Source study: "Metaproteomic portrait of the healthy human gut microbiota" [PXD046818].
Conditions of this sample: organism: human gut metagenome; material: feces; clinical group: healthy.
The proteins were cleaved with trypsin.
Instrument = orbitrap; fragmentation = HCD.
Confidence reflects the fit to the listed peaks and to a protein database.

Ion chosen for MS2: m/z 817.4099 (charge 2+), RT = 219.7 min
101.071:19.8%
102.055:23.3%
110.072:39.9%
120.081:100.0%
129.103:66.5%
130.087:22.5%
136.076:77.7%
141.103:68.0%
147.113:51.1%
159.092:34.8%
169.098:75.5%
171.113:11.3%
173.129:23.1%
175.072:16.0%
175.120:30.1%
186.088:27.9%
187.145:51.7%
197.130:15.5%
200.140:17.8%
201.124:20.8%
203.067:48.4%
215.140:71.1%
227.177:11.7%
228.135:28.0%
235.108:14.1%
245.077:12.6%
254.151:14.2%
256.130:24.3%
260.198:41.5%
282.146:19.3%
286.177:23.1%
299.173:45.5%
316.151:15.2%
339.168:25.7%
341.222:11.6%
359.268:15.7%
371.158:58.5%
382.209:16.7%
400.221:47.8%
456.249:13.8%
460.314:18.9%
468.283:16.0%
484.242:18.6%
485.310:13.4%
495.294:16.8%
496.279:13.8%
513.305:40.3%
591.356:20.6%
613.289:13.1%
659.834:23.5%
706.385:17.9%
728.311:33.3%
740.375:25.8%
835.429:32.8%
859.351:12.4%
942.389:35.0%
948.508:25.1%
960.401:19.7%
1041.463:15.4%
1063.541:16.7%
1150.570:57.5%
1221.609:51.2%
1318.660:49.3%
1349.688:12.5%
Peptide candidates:
- SDIPASDIEDMTVLK	high, 99%
PTMs: none
Chemical formula: C69H116N16O27S
Calculated mass: 1632.7917 Da
Mass error: +8.3 ppm
Bonds covered: 13 of 14
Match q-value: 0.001
Termini: one end was not made by the enzyme
Fragment annotation: 102.055 immonium E, 129.103 y1-H2O, 130.087 y1-NH3, 147.113 y1, 175.072 a2, 203.067 b2, 256.130 internal-PAS, 260.198 y2, 316.151 b3, 359.268 y3, 371.158 internal-PASD, 456.249 a5, 460.314 y4, 484.242 b5, 591.356 y5, 613.289 internal-PASDIE, 659.834 y12^2+, 706.385 y6, 835.429 y7, 948.508 y8, 1063.541 y9, 1150.570 y10, 1221.609 y11, 1318.660 y12